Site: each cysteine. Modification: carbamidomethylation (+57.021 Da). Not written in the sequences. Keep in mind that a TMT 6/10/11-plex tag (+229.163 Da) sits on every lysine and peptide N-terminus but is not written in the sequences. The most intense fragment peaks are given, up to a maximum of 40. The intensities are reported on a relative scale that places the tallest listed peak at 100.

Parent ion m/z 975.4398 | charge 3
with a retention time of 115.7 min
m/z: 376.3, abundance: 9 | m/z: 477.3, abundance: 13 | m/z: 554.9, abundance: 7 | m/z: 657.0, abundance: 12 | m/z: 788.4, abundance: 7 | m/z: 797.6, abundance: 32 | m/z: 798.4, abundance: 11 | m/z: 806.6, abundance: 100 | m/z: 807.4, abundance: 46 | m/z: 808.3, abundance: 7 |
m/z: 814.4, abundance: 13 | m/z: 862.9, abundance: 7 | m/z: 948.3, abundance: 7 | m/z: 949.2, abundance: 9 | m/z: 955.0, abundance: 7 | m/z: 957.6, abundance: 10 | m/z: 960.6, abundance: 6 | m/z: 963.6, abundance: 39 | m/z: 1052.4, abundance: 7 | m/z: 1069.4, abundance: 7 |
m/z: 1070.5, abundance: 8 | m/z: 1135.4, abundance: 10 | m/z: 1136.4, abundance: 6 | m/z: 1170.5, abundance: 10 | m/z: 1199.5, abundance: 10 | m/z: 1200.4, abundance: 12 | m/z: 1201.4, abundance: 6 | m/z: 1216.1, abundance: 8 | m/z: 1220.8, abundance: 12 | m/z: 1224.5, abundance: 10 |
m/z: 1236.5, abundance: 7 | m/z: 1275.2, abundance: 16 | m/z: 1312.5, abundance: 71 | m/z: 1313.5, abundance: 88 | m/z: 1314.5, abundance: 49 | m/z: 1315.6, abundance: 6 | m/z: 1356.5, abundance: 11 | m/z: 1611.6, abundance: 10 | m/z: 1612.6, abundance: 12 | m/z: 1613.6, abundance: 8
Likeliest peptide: CNLCDCFLPGTDATTCDSETK at M+1 (confidence 0.80) or CN[+0.9840]LCDCFLPGTDATTCDSETK (confidence 0.05)
Peaks accounted for, assuming the first: 806.6 (y13++), 1312.5 (b8+), 797.6 (y13-H2O++), 477.3 (y2+), 657.0 (b8++), 1612.6 (y13+ 13C), 1356.5 (y10+), 1611.6 (y13+), 1199.5 (b7+), 1170.5 (y8+), 376.3 (y1+), 1052.4 (b6+), 1069.4 (y7+), 862.9 (y14++)

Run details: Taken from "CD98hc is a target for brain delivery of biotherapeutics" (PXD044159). Source organism: Homo sapiens. Brain capillaries lysed in DDM buffer, sonicated, reduced/alkylated, TCA-precipitated, LysC/trypsin digested, TMT 10-plex labelled, pooled, high-pH reversed-phase fractionated into 8 fractions; LC-MS2/MS3 on Orbitrap Fusion. The enzyme used for digestion was trypsin. Mass spectrometer: Orbitrap Fusion. Fragmentation method: CID. Fragment m/z values are accurate only to about 0.5.